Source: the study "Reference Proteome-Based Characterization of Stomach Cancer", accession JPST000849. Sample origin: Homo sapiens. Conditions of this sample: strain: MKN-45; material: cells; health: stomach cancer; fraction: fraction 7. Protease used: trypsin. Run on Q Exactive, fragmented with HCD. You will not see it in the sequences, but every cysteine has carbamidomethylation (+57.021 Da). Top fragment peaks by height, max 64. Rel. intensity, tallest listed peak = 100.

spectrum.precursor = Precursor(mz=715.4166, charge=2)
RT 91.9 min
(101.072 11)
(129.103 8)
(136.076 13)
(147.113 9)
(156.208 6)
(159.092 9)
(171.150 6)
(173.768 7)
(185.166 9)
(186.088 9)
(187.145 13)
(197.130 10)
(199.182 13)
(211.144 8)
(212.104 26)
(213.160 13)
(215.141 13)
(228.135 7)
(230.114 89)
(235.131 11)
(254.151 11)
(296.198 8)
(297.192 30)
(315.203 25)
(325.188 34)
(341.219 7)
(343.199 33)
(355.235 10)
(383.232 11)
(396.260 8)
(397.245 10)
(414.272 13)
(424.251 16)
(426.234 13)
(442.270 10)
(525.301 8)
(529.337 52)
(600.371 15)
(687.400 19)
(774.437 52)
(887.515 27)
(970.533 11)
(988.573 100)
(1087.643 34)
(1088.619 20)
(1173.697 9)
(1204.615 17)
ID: AGTLVTLSSAPTAIK, 99%
PTMs: none
Chemical formula: C63H112N16O21
Calculated mass: 1428.8188 Da
Intensity explained: 73%
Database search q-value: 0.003
Species: Homo sapiens
Peptide ends: one end was not made by the enzyme
Order not shown by the fragments: A1-T3, P11-I14
Annotated peaks:
(101.072 11) <a2>
(129.103 8) <y1-H2O>
(136.076 13) <unknown>
(147.113 9) <y1>
(156.208 6) <unknown>
(159.092 9) <unknown>
(171.150 6) <unknown>
(173.768 7) <unknown>
(185.166 9) <int. LV-CO>
(186.088 9) <unknown>
(187.145 13) <int. TL-CO>
(197.130 10) <int. TL-H2O>
(199.182 13) <unknown>
(211.144 8) <unknown>
(212.104 26) <b3-H2O>
(213.160 13) <int. LV>
(215.141 13) <int. TL>
(228.135 7) <unknown>
(230.114 89) <b3>
(235.131 11) <unknown>
(254.151 11) <unknown>
(296.198 8) <unknown>
(297.192 30) <unknown>
(315.203 25) <a4>
(325.188 34) <b4-H2O>
(341.219 7) <unknown>
(343.199 33) <b4>
(355.235 10) <unknown>
(383.232 11) <int. PTAI>
(396.260 8) <unknown>
(397.245 10) <unknown>
(414.272 13) <y4-H2O>
(424.251 16) <b5-H2O>
(426.234 13) <unknown>
(442.270 10) <b5>
(525.301 8) <b6-H2O>
(529.337 52) <y5>
(600.371 15) <y6>
(687.400 19) <y7>
(774.437 52) <y8>
(887.515 27) <y9>
(970.533 11) <unknown>
(988.573 100) <y10>
(1087.643 34) <y11>
(1088.619 20) <unknown>
(1173.697 9) <unknown>
(1204.615 17) <unknown>